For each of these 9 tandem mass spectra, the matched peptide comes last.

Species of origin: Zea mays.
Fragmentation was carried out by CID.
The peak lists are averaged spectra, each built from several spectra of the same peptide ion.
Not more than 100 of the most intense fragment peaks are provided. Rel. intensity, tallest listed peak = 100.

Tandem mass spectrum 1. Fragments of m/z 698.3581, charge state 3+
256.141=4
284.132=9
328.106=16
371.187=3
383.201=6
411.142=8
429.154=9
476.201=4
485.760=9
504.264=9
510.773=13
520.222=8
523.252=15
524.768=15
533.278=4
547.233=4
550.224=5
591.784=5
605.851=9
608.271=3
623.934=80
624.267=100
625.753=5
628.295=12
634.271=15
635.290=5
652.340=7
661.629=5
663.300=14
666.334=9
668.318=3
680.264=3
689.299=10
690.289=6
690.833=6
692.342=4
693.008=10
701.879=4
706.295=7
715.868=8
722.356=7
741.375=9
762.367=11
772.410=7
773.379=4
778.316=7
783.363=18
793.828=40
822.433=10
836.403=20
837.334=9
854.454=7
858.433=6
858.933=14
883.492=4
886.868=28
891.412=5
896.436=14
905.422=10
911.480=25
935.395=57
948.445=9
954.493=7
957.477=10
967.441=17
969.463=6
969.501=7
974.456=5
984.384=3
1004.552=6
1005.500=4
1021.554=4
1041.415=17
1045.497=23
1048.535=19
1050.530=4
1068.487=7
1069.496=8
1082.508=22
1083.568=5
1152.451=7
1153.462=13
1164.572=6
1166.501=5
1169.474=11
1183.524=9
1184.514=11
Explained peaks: 383.201 [internal PWV] | 523.252 [y9^2+] | 524.768 [b10^2+] | 550.224 [y5] | 591.784 [y10^2+] | 628.295 [b6] | 663.300 [y6] | 666.334 [b12^2+] | 668.318 [y12-17^2+] | 692.342 [p-18^3+] | 715.868 [b13^2+] | 741.375 [b7] | 762.367 [y7] | 772.410 [b14^2+] | 854.454 [b8] | 858.433 [b16^2+] | 883.492 [a9] | 911.480 [b9] | 948.445 [y8] | 1045.497 [y9] | 1048.535 [b10]
Assignment: RPTASDLLGHPWVIGDC(cam)AK (99%)
Mods: carbamidomethylation on C17

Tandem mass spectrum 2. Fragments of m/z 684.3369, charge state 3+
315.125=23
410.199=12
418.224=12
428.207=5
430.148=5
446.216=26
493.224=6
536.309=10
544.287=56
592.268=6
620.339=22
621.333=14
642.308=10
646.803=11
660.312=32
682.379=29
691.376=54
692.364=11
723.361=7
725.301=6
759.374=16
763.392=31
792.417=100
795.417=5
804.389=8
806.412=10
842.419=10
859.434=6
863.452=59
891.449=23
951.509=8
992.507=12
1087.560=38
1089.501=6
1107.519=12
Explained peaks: 315.125 [b4-18] | 418.224 [a5] | 428.207 [b5-18] | 430.148 [internal GQDE] | 446.216 [b5] | 620.339 [y5] | 621.333 [y5 M+1] | 642.308 [b7-18] | 646.803 [y12^2+] | 660.312 [b7] | 691.376 [y6] | 759.374 [b8] | 792.417 [y7] | 863.452 [y8] | 992.507 [y9] | 1089.501 [y10-18] | 1107.519 [y10]
Assignment: SGSTIVDVGQDEATAC(cam)SLLK (90%)
Mods: carbamidomethylation on C16

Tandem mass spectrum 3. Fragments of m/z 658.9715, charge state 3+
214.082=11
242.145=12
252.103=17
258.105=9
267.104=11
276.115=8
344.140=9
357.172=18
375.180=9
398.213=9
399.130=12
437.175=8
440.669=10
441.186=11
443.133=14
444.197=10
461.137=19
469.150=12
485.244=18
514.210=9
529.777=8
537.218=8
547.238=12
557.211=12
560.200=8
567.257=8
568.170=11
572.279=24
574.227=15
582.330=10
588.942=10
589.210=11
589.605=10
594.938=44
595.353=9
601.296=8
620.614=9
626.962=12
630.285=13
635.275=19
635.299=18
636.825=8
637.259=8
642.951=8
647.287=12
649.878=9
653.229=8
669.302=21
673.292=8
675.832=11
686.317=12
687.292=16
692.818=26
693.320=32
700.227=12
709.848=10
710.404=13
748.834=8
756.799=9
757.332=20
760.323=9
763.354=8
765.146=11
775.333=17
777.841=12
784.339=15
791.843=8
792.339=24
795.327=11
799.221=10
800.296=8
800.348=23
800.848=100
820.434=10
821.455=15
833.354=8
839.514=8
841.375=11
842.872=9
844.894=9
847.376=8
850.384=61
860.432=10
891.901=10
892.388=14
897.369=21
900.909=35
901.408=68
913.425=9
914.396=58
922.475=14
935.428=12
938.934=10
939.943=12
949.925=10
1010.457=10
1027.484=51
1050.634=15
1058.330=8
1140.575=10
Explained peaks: 252.103 [internal NH] | 258.105 [b3-18] | 276.115 [b3] | 357.172 [b4-18] | 375.180 [b4] | 398.213 [y3] | 444.197 [b5-18] | 485.244 [y4] | 567.257 [y15^3+] | 572.279 [y5] | 635.299 [y11^2+] | 669.302 [y6-17] | 686.317 [y6] | 692.818 [y12^2+] | 693.320 [y12^2+ M+1] | 748.834 [y13-17^2+] | 757.332 [y13^2+] | 791.843 [y14-18^2+] | 792.339 [y14-17^2+] | 800.348 [y7] | 800.848 [y14^2+] | 841.375 [y15-18^2+] | 850.384 [y15^2+] | 891.901 [y16-18^2+] | 892.388 [y16-17^2+] | 897.369 [y8-17] | 900.909 [y16^2+] | 901.408 [y16^2+ M+1] | 914.396 [y8] | 935.428 [y17-18^2+] | 1010.457 [y9-17] | 1027.484 [y9] | 1140.575 [y10]
Assignment: SSTVSEDEILNNNSSNHK (99%)
Mods: none

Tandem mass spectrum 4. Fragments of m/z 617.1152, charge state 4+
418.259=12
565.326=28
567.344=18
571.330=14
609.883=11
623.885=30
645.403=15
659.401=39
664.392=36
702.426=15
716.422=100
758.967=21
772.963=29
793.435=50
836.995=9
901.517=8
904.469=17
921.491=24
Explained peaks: 418.259 [y4] | 565.326 [y5] | 567.344 [b10^2+] | 571.330 [b5] | 623.885 [b11^2+] | 659.401 [b12^2+] | 664.392 [y6] | 716.422 [b13^2+] | 772.963 [b14^2+] | 793.435 [y7] | 836.995 [b15^2+] | 901.517 [b16^2+] | 904.469 [y8-17] | 921.491 [y8]
Assignment: RVPFAPLRPVLANLQEVFLGTK (90%)
Mods: none

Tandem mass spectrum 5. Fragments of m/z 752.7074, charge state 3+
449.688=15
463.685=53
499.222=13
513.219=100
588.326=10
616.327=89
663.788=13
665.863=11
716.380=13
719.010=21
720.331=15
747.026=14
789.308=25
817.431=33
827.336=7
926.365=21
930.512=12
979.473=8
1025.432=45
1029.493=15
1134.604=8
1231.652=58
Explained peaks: 463.685 [b8^2+] | 513.219 [b9^2+] | 588.326 [y5] | 616.327 [y11^2+] | 663.788 [b12^2+] | 665.863 [y12^2+] | 716.380 [y6] | 719.010 [y19^3+] | 720.331 [b13^2+] | 747.026 [p-17^3+] | 789.308 [b7] | 817.431 [y7] | 926.365 [b8] | 930.512 [y8] | 1025.432 [b9] | 1029.493 [y18^2+] | 1134.604 [y10] | 1231.652 [y11]
Assignment: TPTC(cam)SNQHVPGFITQAEQLK (90%)
Mods: carbamidomethylation on C4

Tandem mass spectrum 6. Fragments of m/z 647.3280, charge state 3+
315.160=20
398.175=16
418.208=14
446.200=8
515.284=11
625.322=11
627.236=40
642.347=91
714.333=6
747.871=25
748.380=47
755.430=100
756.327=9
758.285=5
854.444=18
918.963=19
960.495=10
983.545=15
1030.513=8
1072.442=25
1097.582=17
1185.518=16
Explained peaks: 315.160 [b4] | 398.175 [internal PNW] | 418.208 [a5] | 446.200 [b5] | 625.322 [y5-17] | 627.236 [internal PNWND] | 642.347 [y5] | 747.871 [y12^2+] | 755.430 [y6] | 983.545 [y8] | 1072.442 [b10] | 1097.582 [y9] | 1185.518 [b11]
Assignment: SGIGMPNWNDILQELPR (90%)
Mods: none

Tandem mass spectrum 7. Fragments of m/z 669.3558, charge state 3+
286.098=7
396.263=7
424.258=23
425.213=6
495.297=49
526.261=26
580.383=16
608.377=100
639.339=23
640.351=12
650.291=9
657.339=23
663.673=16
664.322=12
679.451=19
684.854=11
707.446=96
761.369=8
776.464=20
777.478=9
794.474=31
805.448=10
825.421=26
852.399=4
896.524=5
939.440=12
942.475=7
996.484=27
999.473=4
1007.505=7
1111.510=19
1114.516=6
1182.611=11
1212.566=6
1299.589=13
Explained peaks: 396.263 [a4] | 424.258 [b4] | 425.213 [y3] | 495.297 [b5] | 526.261 [y4] | 580.383 [a6] | 608.377 [b6] | 639.339 [y5] | 640.351 [y5 M+1] | 650.291 [y11^2+] | 663.673 [p-17^3+] | 679.451 [a7] | 707.446 [b7] | 776.464 [b8-18] | 777.478 [b8-18 M+1] | 794.474 [b8] | 825.421 [y6] | 939.440 [y7] | 996.484 [y8] | 1111.510 [y9] | 1212.566 [y10] | 1299.589 [y11]
Assignment: RPAVALVSTDGNWITFMK (99%)
Mods: none

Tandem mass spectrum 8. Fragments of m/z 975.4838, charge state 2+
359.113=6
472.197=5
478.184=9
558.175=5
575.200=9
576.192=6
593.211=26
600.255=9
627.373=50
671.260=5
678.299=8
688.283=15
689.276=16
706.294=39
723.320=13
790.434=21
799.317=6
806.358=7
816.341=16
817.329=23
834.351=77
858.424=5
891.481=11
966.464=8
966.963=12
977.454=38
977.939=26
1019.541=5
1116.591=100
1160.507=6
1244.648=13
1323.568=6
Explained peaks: 359.113 [internal NED] | 472.197 [internal NEDL] | 478.184 [b4] | 575.200 [b5-18] | 576.192 [b5-17] | 593.211 [b5] | 627.373 [y5] | 678.299 [a6] | 688.283 [b6-18] | 706.294 [b6] | 790.434 [y6] | 806.358 [a7] | 816.341 [b7-18] | 817.329 [b7-17] | 834.351 [b7] | 858.424 [y14^2+] | 891.481 [y7] | 966.464 [p-18^2+] | 966.963 [p-17^2+] | 1019.541 [y8] | 1116.591 [y9] | 1160.507 [b10] | 1244.648 [y10] | 1323.568 [b11]
Assignment: SFNEDLQPQTYPEILR (99%)
Mods: none

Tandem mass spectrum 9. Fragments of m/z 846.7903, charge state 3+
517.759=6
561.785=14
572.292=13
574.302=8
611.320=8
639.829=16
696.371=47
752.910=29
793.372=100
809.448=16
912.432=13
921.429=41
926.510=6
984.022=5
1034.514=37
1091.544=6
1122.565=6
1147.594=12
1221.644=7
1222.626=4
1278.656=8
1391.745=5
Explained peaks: 517.759 [y9^2+] | 572.292 [b6] | 574.302 [y10^2+] | 793.372 [y7] | 912.432 [b9] | 921.429 [y8] | 926.510 [y17^2+] | 984.022 [y18^2+] | 1034.514 [y9] | 1122.565 [b11] | 1147.594 [y10] | 1221.644 [b12] | 1278.656 [b13] | 1391.745 [b14]
Assignment: SGVSLQDPQPIVGILIQPDTFGTR (90%)
Mods: none